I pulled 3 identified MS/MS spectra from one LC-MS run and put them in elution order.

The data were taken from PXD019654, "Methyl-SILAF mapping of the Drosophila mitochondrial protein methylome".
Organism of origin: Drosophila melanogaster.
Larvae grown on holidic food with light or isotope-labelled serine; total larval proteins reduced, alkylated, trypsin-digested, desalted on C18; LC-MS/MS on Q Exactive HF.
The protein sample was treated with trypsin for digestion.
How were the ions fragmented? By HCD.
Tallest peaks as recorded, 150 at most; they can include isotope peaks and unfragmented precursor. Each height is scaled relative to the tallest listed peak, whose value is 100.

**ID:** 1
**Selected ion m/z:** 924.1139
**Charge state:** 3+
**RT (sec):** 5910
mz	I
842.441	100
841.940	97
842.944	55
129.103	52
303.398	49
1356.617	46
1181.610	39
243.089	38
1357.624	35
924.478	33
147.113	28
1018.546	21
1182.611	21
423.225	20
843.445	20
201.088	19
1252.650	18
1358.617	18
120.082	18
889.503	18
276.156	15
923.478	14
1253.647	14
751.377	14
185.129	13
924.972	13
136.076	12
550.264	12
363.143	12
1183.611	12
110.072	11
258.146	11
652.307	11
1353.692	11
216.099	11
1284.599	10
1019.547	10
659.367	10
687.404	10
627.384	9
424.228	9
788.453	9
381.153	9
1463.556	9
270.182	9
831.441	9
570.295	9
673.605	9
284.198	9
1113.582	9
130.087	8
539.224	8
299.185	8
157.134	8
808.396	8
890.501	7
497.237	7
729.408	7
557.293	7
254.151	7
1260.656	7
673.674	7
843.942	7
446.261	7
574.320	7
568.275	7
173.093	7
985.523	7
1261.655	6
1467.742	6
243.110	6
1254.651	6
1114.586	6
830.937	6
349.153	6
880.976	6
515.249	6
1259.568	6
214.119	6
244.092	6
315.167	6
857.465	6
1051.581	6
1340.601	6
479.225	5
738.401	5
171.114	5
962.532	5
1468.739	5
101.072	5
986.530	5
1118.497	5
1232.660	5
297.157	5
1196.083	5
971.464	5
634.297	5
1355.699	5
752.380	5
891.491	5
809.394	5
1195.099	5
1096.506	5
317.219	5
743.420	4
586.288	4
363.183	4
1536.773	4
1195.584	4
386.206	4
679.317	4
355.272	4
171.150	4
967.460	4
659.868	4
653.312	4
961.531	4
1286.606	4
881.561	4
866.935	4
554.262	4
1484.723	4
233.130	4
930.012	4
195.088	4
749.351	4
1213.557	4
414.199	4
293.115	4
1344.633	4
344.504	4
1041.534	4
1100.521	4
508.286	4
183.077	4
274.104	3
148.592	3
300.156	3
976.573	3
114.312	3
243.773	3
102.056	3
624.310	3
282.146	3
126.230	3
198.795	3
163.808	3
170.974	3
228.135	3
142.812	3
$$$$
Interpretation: NEHGTIVGYQNAKPYEGENLMFEK as its M+2 isotope (0.99)
Modified residues: none | Intensity explained: 29% | Protein: Glutamate dehydrogenase, mitochondrial (Gdh, P54385) | Position in protein: 344-367 | Species: Drosophila melanogaster
Explained peaks:
y1	147.113
y2	276.156
y3	423.225
y4	554.262
y8	967.460
y9	1096.506
y10	1259.568
y11	1356.617
y12	1484.723
b3	381.153
b5	539.224
b6	652.307
b7	751.377
b8	808.396
b9	971.464
b10++	550.264
b11	1213.557
b12	1284.599
y1-H2O	129.103
y1-NH3	130.087
y2-H2O	258.146
b3-H2O	363.143
b6-H2O	634.297
a2	216.099
a6	624.310
int IVG	270.182
int GYQ	349.153
int GENL	414.199
immonium Q	101.072
immonium E	102.056
immonium H	110.072
immonium F	120.082
immonium Y	136.076
y3 isotope	424.228
b6 isotope	653.312
b7 isotope	752.380
b8 isotope	809.394
y11 isotope	1357.624
y11 2nd isotope	1358.617

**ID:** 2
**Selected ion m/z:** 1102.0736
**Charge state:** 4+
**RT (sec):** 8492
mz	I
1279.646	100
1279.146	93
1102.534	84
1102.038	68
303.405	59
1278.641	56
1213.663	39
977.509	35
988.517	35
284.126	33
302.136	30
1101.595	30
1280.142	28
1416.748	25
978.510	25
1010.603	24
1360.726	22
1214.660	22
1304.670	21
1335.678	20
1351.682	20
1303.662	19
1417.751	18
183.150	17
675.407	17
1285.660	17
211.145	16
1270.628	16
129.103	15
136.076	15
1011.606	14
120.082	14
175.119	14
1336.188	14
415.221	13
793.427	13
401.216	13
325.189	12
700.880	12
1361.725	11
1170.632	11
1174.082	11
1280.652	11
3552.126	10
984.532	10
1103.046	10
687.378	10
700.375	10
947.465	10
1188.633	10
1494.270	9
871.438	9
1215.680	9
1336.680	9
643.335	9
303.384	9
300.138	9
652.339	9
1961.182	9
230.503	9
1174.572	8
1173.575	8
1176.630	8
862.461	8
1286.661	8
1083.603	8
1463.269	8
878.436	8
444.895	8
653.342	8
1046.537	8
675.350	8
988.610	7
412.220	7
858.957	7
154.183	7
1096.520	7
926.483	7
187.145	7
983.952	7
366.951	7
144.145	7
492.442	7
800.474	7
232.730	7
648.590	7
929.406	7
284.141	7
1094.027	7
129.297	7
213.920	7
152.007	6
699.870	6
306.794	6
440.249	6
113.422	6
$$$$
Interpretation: DSVISGYRVPAGTIVSMIPINSLYSEEYFPKPTEFLPER as its M+3 isotope (0.90)
Modified residues: none | Intensity explained: 52% | Protein: Probable cytochrome P450 12a5, mitochondrial (Cyp12a5, Q9VE01) | Position in protein: 409-447 | Species: Drosophila melanogaster
Explained peaks:
y1	175.119
y3	401.216
y8	988.517
y10	1213.663
y11	1360.726
y19++	1173.575
y21++	1278.641
b3	302.136
b4	415.221
b8	878.436
b9	977.509
b13	1303.662
b13++	652.339
b14	1416.748
b3-H2O	284.126
b13-H2O	1285.660
b13-H2O++	643.335
b14-H2O++	699.870
b14-NH3++	700.375
int IP-CO	183.150
int IP	211.145
int PIN	325.189
int PINS	412.220
int PAGTI	440.249
immonium F	120.082
immonium Y	136.076
b14-NH3++ isotope	700.880
b9 isotope	978.510
y19++ isotope	1174.082
y10 isotope	1214.660
y21++ isotope	1279.146
y21++ 2nd isotope	1279.646
y21++ 3rd isotope	1280.142
b13-H2O isotope	1286.661
b13 isotope	1304.670
y11 isotope	1361.725
b14 isotope	1417.751

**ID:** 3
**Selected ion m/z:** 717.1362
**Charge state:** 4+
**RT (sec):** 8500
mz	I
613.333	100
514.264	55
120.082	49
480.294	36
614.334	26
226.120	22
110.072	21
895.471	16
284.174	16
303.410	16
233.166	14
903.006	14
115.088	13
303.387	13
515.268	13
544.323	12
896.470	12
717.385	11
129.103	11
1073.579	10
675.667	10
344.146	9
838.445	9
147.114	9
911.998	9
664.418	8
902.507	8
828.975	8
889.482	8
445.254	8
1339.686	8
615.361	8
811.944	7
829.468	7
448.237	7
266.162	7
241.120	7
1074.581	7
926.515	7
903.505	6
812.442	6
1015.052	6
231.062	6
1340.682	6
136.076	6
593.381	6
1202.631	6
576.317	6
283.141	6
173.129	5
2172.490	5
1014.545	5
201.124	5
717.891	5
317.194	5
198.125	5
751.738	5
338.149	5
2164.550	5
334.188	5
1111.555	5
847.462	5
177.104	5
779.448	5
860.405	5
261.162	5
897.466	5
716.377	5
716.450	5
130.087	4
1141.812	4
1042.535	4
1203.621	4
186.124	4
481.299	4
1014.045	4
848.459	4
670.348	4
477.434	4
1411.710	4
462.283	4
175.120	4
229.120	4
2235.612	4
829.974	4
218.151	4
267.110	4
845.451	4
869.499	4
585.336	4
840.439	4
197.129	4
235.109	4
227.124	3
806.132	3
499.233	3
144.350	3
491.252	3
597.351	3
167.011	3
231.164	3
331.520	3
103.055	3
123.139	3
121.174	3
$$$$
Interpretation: RLEDVPQGFSLVLAHEFFDALPVHK as its M+1 isotope (0.99)
Modified residues: none | Intensity explained: 66% | Protein: Protein arginine methyltransferase NDUFAF7 homolog, mitochondrial (CG17726, Q9VGR2) | Position in protein: 207-231 | Species: Drosophila melanogaster
Explained peaks:
y1	147.114
y2	284.174
y4	480.294
y5	593.381
y6	664.418
y7	779.448
y8	926.515
y9	1073.579
y10	1202.631
y11	1339.686
y11++	670.348
y14++	811.944
y16++	911.998
y18++	1014.045
b4	514.264
b5	613.333
b7	838.445
b8	895.471
b8++	448.237
b9	1042.535
y1-H2O	129.103
y1-NH3	130.087
y2-H2O	266.162
y4-H2O	462.283
y16-H2O++	903.006
b10-H2O	1111.555
a5	585.336
a9	1014.545
int SL-CO	173.129
int VP	197.129
int PQ-CO	198.125
int SL	201.124
int PQ	226.120
int FS	235.109
int HE	267.110
int PQG	283.141
int PVH	334.188
int AHE	338.149
int EDV	344.146
immonium H	110.072
immonium F	120.082
int PQ isotope	227.124
y4 isotope	481.299
b4 isotope	515.268
b5 isotope	614.334
y14++ isotope	812.442
b8 isotope	896.470
b8 2nd isotope	897.466
y16-H2O++ isotope	903.505
y9 isotope	1074.581
y11 isotope	1340.682